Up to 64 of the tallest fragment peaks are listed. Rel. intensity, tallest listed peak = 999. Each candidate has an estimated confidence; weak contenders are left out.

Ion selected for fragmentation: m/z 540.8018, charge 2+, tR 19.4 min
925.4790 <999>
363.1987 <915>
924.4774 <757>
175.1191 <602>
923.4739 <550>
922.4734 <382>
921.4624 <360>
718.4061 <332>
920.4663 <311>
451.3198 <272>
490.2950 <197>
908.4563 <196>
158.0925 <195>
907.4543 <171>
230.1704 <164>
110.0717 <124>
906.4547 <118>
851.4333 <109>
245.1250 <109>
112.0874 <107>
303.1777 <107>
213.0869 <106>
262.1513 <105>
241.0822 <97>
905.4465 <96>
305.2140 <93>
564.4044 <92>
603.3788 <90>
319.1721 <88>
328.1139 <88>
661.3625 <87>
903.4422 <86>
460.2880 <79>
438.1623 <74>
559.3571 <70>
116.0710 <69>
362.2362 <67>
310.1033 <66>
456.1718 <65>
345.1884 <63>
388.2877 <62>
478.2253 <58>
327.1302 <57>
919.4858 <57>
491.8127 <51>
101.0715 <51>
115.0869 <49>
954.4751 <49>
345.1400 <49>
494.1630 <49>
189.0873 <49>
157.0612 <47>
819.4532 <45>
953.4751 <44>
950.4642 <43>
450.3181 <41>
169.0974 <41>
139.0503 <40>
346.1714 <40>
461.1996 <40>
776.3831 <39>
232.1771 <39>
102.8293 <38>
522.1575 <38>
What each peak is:
* 363.20 = y(3)
* 175.12 = y(1)
* 718.41 = b(4)
* 490.30 = b(2)
* 158.09 = y(1)-NH3
* 245.13 = y(2)-NH3
* 112.09 = immonium R-NH3
* 262.15 = y(2)
* 305.21 = whole tag
* 603.38 = b(3)
* 362.24 = b(1)
* 345.19 = y(3)-H2O
* 478.23 = y(4)
* 101.07 = immonium Q
* 819.45 = b(5)
* 346.17 = y(3)-NH3
* 461.20 = y(4)-NH3
Peptide: [TMTpro]-GQLDTSR, very strong
Formula: C38[13C]7H78N12[15N]2O16; Matched intensity: 32%; Backbone bonds with an ion: 6 of 6; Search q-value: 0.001; Neutral mass: 1079.589 Da

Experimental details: Origin (species): Arabidopsis thaliana. Conditions of this sample: material: seedlings; medium: MS solid medium. Proteolysis: trypsin. Spectra were recorded on Q Exactive HF using HCD fragmentation.